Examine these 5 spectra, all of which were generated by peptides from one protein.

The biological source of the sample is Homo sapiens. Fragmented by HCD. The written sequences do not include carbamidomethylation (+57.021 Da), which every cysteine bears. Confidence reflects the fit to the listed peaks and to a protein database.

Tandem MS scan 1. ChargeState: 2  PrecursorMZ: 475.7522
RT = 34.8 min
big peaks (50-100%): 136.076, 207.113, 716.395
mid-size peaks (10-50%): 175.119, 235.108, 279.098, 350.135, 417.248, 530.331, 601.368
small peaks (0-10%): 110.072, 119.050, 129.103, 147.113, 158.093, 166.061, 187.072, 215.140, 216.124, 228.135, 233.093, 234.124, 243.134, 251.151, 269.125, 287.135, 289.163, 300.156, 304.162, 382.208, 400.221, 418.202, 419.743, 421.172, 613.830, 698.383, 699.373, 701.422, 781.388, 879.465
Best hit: AYDAILER
Confidence in the match: near certain, 99%
Peak annotations: 175.12 = y1, 304.16 = y2, 417.25 = y3, 530.33 = y4, 601.37 = y5, 716.40 = y6, 879.47 = y7, 235.11 = b2, 350.14 = b3, 421.17 = b4, 158.09 = y1-NH3, 287.14 = y2-NH3, 400.22 = y3-NH3, 698.38 = y6-H2O, 699.37 = y6-NH3, 207.11 = a2, 187.07 = internal DA, 215.14 = internal LE-CO, 243.13 = internal LE, 279.10 = internal YD, 300.16 = internal DAI, 136.08 = immonium Y

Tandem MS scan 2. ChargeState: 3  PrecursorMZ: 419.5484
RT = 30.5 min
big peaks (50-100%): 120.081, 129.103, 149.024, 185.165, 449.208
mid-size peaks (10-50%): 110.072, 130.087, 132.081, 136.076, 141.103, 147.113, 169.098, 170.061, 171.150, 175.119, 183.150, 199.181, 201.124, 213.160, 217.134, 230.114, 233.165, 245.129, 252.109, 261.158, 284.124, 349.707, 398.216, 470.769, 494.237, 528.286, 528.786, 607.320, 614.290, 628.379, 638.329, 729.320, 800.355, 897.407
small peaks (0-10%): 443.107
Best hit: VLFPADSEHNK
Confidence in the match: near certain, 99%
Peak annotations: 147.11 = y1, 261.16 = y2, 398.22 = y3, 614.29 = y5, 729.32 = y6, 800.36 = y7, 897.41 = y8, 449.21 = y8²⁺, 213.16 = b2, 129.10 = y1-H2O, 130.09 = y1-NH3, 185.17 = a2, 141.10 = internal PA-CO, 169.10 = internal PA, 217.13 = internal FP-CO, 245.13 = internal FP, 252.11 = internal HN, 284.12 = internal PAD, 110.07 = immonium H, 120.08 = immonium F

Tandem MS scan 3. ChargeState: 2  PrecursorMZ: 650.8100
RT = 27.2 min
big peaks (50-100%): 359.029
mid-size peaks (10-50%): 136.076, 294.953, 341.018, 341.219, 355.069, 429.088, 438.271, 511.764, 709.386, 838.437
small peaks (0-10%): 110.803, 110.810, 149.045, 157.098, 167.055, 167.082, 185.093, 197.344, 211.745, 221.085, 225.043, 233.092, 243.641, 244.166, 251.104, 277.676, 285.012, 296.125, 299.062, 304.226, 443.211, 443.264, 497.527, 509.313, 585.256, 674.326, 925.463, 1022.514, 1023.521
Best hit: YDPSEAEAPPPK
Confidence in the match: near certain, 99%
Peak annotations: 244.17 = y2, 341.22 = y3, 438.27 = y4, 509.31 = y5, 709.39 = y7, 838.44 = y8, 925.46 = y9, 1022.51 = y10, 511.76 = y10²⁺, 251.10 = a2, 585.26 = internal PSEAEA, 136.08 = immonium Y

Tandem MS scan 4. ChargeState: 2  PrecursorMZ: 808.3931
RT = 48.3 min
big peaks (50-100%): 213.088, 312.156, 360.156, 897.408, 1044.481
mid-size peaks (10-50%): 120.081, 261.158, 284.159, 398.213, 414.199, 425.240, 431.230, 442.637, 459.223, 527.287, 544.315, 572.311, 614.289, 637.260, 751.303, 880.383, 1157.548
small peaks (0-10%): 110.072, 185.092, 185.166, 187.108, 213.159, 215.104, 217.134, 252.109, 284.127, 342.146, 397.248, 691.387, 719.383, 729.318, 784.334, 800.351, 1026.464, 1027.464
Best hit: FPDVLFPADSEHNK
Confidence in the match: near certain, 99%
Peak annotations: 261.16 = y2, 398.21 = y3, 614.29 = y5, 729.32 = y6, 800.35 = y7, 897.41 = y8, 1044.48 = y9, 1157.55 = y10, 360.16 = b3, 459.22 = b4, 572.31 = b5, 719.38 = b6, 880.38 = y8-NH3, 1026.46 = y9-H2O, 1027.46 = y9-NH3, 342.15 = b3-H2O, 217.13 = a2, 431.23 = a4, 544.32 = a5, 691.39 = a6, 185.09 = internal PD-CO, 185.17 = internal VL-CO, 187.11 = internal DV-CO, 213.09 = internal PD, 213.16 = internal VL, 215.10 = internal DV, 252.11 = internal HN, 312.16 = internal PDV, 425.24 = internal PDVL, 637.26 = internal PADSEH, 110.07 = immonium H, 120.08 = immonium F

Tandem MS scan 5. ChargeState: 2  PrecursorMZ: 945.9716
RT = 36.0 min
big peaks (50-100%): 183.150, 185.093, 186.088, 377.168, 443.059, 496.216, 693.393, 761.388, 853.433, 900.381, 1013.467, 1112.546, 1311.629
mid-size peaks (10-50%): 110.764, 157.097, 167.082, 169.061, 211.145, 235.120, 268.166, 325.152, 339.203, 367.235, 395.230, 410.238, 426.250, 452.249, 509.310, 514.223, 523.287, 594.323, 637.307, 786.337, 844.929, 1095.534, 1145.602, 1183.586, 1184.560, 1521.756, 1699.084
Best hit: GQPSPLGAAVINGSQHPSSS
Confidence in the match: near certain, 99%
Peak annotations: 377.17 = y4, 514.22 = y5, 786.34 = y8, 900.38 = y9, 1013.47 = y10, 1112.55 = y11, 1183.59 = y12, 1311.63 = y14, 1521.76 = y16, 761.39 = y16²⁺, 853.43 = y18²⁺, 186.09 = b2, 496.22 = y5-H2O, 844.93 = y18-NH3²⁺, 169.06 = b2-NH3, 1145.60 = b13-NH3, 157.10 = internal PS-CO, 167.08 = internal PS-H2O, 183.15 = internal PL-CO, 185.09 = internal PS, 211.15 = internal PL, 235.12 = internal HP, 268.17 = internal PLG, 339.20 = internal PLGA, 395.23 = internal PSPL, 410.24 = internal PLGAA, 452.25 = internal PSPLG, 509.31 = internal PLGAAV, 523.29 = internal PSPLGA

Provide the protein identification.
Mitogen-activated protein kinase 8 (MAPK8, P45983).

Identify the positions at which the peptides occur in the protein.
AYDAILER (43-50), FPDVLFPADSEHNK (275-288), VLFPADSEHNK (278-288), YDPSEAEAPPPK (325-336), GQPSPLGAAVINGSQHPSSS (374-393).

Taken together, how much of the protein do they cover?
54 of 427 residues; coverage 13%.